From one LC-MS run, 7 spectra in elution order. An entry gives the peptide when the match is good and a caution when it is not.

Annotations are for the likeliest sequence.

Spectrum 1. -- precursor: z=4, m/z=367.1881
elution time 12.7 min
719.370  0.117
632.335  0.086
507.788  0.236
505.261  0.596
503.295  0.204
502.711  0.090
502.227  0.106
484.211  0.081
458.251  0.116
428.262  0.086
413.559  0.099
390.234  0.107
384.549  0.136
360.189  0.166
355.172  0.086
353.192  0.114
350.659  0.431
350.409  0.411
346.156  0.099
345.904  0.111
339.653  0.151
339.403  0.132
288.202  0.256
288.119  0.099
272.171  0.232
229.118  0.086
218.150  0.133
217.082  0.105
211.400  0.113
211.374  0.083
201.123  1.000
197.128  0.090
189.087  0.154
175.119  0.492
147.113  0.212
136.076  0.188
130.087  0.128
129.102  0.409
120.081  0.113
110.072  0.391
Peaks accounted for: 147.11 is y1 | 503.30 is y4 | 632.34 is y5 | 719.37 is y6 | 360.19 is y6++ | 502.23 is b4 | 129.10 is y1-H2O | 130.09 is y1-NH3 | 355.17 is b3-H2O | 484.21 is b4-H2O
Best candidate: ERSEELSEAERK selected as M+3
Reliability: 90%
Intensity explained: 20% | Backbone bonds with an ion: 5 of 11 | Species: Homo sapiens

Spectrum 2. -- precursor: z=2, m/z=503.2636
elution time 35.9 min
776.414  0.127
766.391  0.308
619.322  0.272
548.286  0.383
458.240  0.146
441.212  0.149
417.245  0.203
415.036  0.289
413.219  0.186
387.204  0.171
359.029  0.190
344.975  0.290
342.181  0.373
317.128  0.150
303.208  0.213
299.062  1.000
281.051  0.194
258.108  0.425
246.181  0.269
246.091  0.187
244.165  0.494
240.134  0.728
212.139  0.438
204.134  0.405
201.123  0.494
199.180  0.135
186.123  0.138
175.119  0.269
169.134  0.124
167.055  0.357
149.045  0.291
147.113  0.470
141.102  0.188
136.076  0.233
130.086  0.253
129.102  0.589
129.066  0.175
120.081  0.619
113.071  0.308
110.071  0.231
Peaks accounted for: 147.11 is y1 | 204.13 is y2 | 417.25 is y4 | 548.29 is y5 | 619.32 is y6 | 766.39 is y7 | 240.13 is b2 | 387.20 is b3 | 458.24 is b4 | 129.10 is y1-H2O | 130.09 is y1-NH3 | 186.12 is y2-H2O | 441.21 is b4-NH3 | 212.14 is a2 | 317.13 is internal-AMN | 120.08 is immonium F
Best candidate: [Delta:H(2)C(2)]-VNFAMNVGK
Reliability: 90%
Precursor error: +1.3 ppm | Intensity explained: 43% | Backbone bonds with an ion: 6 of 8 | Species: Homo sapiens

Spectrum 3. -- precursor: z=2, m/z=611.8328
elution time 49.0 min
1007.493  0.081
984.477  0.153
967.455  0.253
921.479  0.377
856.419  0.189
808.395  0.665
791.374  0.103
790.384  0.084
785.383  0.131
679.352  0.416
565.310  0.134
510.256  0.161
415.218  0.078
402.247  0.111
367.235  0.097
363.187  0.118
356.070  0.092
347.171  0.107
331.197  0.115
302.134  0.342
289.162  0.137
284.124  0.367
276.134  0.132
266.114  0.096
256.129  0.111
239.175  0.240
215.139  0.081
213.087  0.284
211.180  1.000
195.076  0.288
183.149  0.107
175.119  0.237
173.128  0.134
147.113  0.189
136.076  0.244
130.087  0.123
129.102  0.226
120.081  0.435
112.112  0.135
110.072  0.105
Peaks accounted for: 147.11 is y1 | 363.19 is y3 | 510.26 is y4 | 785.38 is y6 | 856.42 is y7 | 984.48 is y8 | 239.18 is b2 | 367.24 is b3 | 129.10 is y1-H2O | 130.09 is y1-NH3 | 967.46 is y8-NH3 | 112.11 is a1 | 211.18 is a2 | 347.17 is internal-QAF | 120.08 is immonium F
Best candidate: [Delta:H(2)C(2)]-LVQAFQFTDK
Reliability: 80%

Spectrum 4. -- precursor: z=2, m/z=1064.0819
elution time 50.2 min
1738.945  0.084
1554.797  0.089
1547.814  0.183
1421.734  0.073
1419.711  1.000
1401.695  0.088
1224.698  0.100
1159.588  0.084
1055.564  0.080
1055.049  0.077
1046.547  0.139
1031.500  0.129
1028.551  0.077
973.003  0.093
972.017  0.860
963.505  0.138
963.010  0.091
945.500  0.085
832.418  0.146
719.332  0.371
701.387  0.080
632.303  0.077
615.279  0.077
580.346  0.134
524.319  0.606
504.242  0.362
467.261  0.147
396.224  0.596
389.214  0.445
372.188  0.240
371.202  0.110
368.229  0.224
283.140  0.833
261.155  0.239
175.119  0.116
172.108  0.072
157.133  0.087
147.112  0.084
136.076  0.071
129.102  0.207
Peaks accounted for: 147.11 is y1 | 261.16 is y3 | 389.21 is y4 | 504.24 is y5 | 632.30 is y6 | 719.33 is y7 | 832.42 is y8 | 945.50 is y9 | 1046.55 is y10 | 1419.71 is y13 | 1547.81 is y14 | 972.02 is y18++ | 1028.55 is y19++ | 467.26 is b5 | 580.35 is b6 | 1738.95 is b16 | 129.10 is y1-H2O | 371.20 is y4-H2O | 372.19 is y4-NH3 | 615.28 is y6-NH3 | 1401.70 is y13-H2O | 963.01 is y18-H2O++ | 963.51 is y18-NH3++ | 157.13 is a2 | 1055.56 is prec-NH3++ | 283.14 is internal-PGQ | 396.22 is internal-LPGQ | 524.32 is internal-PGQLK | 701.39 is internal-PFETLL
Best candidate: ALPGQLKPFETLLSQN[Deamidated]QGGK
Reliability: 99%
Precursor error: +5.7 ppm | Intensity explained: 87% | Backbone bonds with an ion: 14 of 19 | Species: Homo sapiens

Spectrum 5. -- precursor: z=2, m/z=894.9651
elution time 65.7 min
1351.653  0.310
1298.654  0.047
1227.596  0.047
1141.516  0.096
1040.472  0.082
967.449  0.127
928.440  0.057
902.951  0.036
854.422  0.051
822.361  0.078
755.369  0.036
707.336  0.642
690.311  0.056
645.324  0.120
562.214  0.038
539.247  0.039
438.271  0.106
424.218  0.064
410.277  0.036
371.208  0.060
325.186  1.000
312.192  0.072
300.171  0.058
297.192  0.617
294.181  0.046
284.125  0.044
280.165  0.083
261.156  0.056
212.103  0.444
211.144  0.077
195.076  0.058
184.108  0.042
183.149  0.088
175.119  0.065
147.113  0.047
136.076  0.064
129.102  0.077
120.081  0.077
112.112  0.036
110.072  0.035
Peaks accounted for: 147.11 is y1 | 261.16 is y2 | 424.22 is y3 | 539.25 is y4 | 707.34 is y6 | 822.36 is y7 | 1040.47 is y9 | 1141.52 is y10 | 1351.65 is y12 | 212.10 is b2 | 325.19 is b3 | 438.27 is b4 | 129.10 is y1-H2O | 690.31 is y6-NH3 | 195.08 is b2-NH3 | 184.11 is a2 | 297.19 is a3 | 410.28 is a4 | 183.15 is internal-LP-CO | 211.14 is internal-LP | 284.13 is internal-ADP | 294.18 is internal-PLT-H2O | 312.19 is internal-PLT | 645.32 is internal-PLTFAD | 120.08 is immonium F | 136.08 is immonium Y
Best candidate: [Delta:H(2)C(2)]-QGLLPLTFADPADYNK
Reliability: 90%
Precursor error: +3.5 ppm | Intensity explained: 85% | Backbone bonds with an ion: 11 of 15 | Species: Homo sapiens

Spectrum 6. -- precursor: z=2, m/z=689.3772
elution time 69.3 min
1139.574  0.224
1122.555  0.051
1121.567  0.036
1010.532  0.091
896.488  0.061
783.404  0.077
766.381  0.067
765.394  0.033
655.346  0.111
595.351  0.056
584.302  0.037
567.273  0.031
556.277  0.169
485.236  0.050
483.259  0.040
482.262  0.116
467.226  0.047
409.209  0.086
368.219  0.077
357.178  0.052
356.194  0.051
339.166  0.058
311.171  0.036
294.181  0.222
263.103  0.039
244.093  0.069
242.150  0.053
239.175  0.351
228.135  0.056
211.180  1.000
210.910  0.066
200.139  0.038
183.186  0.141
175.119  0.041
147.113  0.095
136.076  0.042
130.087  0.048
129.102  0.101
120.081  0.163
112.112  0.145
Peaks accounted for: 147.11 is y1 | 294.18 is y2 | 409.21 is y3 | 556.28 is y4 | 655.35 is y5 | 783.40 is y6 | 896.49 is y7 | 1010.53 is y8 | 1139.57 is y9 | 239.18 is b2 | 368.22 is b3 | 482.26 is b4 | 595.35 is b5 | 129.10 is y1-H2O | 130.09 is y1-NH3 | 765.39 is y6-H2O | 766.38 is y6-NH3 | 1121.57 is y9-H2O | 1122.56 is y9-NH3 | 112.11 is a1 | 211.18 is a2 | 200.14 is internal-NI-CO | 228.14 is internal-NI | 242.15 is internal-IQ | 244.09 is internal-EN | 263.10 is internal-FD | 339.17 is internal-ENI-H2O | 356.19 is internal-NIQ | 357.18 is internal-ENI | 485.24 is internal-ENIQ | 120.08 is immonium F
Best candidate: [Delta:H(2)C(2)]-IVENIQVFDFK
Reliability: 75%

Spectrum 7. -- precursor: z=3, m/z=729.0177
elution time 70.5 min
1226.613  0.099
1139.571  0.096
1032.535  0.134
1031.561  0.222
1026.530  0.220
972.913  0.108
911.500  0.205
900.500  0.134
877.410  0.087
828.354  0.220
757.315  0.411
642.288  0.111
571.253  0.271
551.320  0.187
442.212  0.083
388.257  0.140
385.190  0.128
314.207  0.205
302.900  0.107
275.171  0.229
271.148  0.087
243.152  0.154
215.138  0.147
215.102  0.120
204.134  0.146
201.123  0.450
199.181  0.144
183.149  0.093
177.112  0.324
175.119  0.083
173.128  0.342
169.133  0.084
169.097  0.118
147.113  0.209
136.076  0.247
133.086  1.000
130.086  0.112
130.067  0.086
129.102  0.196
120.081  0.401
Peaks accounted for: 147.11 is y1 | 204.13 is y2 | 275.17 is y3 | 388.26 is y4 | 551.32 is y5 | 911.50 is y9 | 1026.53 is y10 | 271.15 is b2 | 385.19 is b3 | 442.21 is b4 | 571.25 is b5 | 642.29 is b6 | 757.32 is b7 | 828.35 is b8 | 129.10 is y1-H2O | 130.09 is y1-NH3 | 243.15 is a2 | 173.13 is internal-SL-CO | 201.12 is internal-SL | 120.08 is immonium F | 136.08 is immonium Y
Best candidate: [Delta:H(2)C(2)]-IMNGEADAMSLDGGFVYIAGK
Reliability: 90%
Precursor error: +3.7 ppm | Intensity explained: 57% | Backbone bonds with an ion: 14 of 20 | Species: Homo sapiens

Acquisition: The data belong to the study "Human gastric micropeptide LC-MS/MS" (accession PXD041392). The analysed material came from Homo sapiens. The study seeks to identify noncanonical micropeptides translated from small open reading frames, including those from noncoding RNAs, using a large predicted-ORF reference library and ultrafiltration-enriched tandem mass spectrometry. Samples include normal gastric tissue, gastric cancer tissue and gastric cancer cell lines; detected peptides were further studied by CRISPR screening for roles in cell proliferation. Experimental condition: extract: 3-10 kDa ultrafiltration fraction. Proteolysis: trypsin. For these measurements the instrument was Orbitrap Fusion Lumos and fragmentation was done by HCD.